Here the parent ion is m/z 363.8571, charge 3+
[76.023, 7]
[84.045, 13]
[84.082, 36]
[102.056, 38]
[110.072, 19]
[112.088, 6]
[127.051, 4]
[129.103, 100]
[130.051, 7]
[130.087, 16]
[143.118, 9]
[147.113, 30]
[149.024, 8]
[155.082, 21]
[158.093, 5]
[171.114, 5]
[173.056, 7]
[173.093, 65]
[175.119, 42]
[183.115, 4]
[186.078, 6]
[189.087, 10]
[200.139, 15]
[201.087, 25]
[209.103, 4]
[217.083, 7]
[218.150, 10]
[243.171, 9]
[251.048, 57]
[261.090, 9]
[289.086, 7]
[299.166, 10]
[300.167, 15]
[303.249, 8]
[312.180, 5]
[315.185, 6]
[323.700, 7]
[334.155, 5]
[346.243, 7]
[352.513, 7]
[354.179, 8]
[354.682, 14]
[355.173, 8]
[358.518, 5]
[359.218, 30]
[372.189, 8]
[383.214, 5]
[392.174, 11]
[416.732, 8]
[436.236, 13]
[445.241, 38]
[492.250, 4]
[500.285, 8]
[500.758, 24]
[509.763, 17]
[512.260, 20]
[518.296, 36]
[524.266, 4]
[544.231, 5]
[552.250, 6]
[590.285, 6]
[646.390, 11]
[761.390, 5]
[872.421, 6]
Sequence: AEGDAKGDKAK
Estimated confidence: confident, 99%
Not ruled out: n/a
Modified residues: none
Formula: C44H76N14O18
Error: +3.0 ppm
Explained intensity: 58%
Bond coverage: 9 of 10
Taxon: Homo sapiens
Neutral mass: 1088.549 Da
Order not fixed by the main ion series: G7-D8
Annotation: 147.113 y1, 218.150 y2, 346.243 y3, 518.296 y5, 646.390 y6, 323.700 y6^2, 359.218 y7^2, 416.732 y8^2, 445.241 y9^2, 509.763 y10^2, 201.087 b2, 872.421 b9, 129.103 y1-H2O, 130.087 y1-NH3, 200.139 y2-H2O, 500.285 y5-H2O, 315.185 y6-NH3^2, 436.236 y9-H2O^2, 500.758 y10-H2O^2, 173.093 a2, 372.189 int. GDAK, 84.045 immonium E-H2O, 84.082 immonium K-NH3, 102.056 immonium E

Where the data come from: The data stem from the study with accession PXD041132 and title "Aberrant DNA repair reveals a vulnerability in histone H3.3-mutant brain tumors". The sample was sourced from Homo sapiens. Recorded for this sample: strain: U2OS; material: cells (histone gel bands from total extract). The sample was digested using trypsin. MS instrument: Q Exactive HF | fragmentation: HCD.